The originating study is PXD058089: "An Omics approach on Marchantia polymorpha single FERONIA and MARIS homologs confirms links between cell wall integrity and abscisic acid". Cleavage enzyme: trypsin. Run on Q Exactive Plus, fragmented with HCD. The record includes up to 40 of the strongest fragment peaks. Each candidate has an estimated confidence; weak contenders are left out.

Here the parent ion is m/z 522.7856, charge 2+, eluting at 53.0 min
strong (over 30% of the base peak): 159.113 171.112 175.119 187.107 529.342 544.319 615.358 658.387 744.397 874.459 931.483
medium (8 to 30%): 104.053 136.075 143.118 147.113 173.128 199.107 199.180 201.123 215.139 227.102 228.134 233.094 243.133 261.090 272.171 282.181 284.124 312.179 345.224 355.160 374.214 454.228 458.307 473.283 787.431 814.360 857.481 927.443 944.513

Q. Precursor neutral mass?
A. M = (m/z − 1.00728) × 2 = 1043.557 Da.

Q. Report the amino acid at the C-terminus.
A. Arginine (R).

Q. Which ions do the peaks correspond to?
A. 931.483 y9, 175.119 y1, 658.387 y6, 874.459 y8, 171.112 b2, 529.342 y5, 345.224 y3, 787.431 y7, 458.307 y4, 143.118 a2

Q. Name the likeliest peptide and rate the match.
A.
* IGSEEALGLR: secure

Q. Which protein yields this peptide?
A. Transaldolase (AXG93_593s1270, A0A176WPF2), residues 292 to 301 (other genes whose proteins hold it: 1).